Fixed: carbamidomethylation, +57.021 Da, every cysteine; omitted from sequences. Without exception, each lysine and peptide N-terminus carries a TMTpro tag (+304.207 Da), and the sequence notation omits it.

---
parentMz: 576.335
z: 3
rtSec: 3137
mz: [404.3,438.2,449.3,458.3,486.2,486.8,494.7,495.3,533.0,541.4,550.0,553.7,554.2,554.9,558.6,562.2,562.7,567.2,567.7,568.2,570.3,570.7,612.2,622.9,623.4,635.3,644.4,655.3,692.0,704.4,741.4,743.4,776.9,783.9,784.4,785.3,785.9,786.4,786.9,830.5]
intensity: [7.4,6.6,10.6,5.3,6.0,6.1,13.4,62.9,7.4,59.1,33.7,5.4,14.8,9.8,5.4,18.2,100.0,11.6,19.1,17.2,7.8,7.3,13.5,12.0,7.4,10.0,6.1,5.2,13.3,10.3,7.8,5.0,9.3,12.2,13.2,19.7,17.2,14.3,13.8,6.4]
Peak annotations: 458.3 -> y4; 644.4 -> y6; 830.5 -> y8; 449.3 -> b5^2; 635.3 -> b9^2; 692.0 -> b10^2; 741.4 -> b11^2; 776.9 -> b12^2
Putative IDs:
1. REGIHSVGELVAR: 90%
Modifications: only the fixed ones; Elemental formula: C68[13C]7H128N22[15N]2O22; Share of listed intensity explained: 11%; Backbone bonds with an ion: 6 of 12; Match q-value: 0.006; Protein: DNA-directed RNA polymerase subunit alpha (rpoA, A0A291QDG2); Residues: 266-278; Neutral mass: 1725.983 Da

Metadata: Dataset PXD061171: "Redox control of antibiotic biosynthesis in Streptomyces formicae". The biological source of the sample is Streptomyces formicae. The digesting enzyme was trypsin. Data were collected with CID fragmentation on Orbitrap Eclipse. The fragment scans are low resolution (about ±0.5 m/z).